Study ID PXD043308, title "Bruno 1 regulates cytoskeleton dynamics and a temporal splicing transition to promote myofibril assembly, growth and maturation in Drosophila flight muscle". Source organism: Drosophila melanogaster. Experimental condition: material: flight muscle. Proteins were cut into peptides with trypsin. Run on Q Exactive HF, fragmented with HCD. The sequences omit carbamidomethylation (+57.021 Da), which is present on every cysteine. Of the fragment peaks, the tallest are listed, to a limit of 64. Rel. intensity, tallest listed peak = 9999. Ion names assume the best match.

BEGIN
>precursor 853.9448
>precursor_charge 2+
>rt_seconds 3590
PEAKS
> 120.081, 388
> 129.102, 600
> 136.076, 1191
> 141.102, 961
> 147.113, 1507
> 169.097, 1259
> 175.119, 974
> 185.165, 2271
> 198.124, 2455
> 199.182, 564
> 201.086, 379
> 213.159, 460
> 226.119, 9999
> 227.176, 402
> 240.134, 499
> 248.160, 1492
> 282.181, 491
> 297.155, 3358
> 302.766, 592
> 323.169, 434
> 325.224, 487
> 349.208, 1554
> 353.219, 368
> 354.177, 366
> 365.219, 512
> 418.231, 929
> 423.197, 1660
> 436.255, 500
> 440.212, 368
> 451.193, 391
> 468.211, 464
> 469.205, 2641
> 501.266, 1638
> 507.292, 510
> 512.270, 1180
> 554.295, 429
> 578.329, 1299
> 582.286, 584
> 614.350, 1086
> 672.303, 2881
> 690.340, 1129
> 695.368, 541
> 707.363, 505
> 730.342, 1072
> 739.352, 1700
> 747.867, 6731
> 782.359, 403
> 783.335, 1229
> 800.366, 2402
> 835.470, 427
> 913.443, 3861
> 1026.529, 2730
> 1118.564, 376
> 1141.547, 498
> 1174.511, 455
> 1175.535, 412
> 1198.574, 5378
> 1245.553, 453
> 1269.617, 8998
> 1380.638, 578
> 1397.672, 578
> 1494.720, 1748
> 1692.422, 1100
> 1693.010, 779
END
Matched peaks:
129.102	y1-H2O
136.076	Y immonium
147.113	y1
185.165	a2
198.124	internal PQ-CO
199.182	internal IL-CO
213.159	b2
226.119	internal PQ
227.176	internal IL
248.160	y2
297.155	internal PQA
349.208	y3
354.177	internal PQAG
469.205	internal PQAGD
512.270	y4
582.286	internal PQAGDI
672.303	y5
690.340	y12-H2O++
739.352	y13-NH3++
747.867	y13++
783.335	y6-NH3
800.366	y6
913.443	y7
1026.529	y8
1141.547	y9
1198.574	y10
1269.617	y11
1380.638	y12-NH3
1397.672	y12
1494.720	y13
Interpretation: VLPQAGDILQCYTTK
Reliability: very high
Mods: only the fixed ones | Chemical formula: C75H123N19O24S | Theoretical neutral mass: 1705.8709 Da | Precursor mass error: +2.4 ppm | Share of listed intensity explained: 75% | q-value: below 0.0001 | Protein match: RE37995p (mIF2, Q8MS23) | Observed mass: 1705.875 Da | Order taken from the database: V1-L2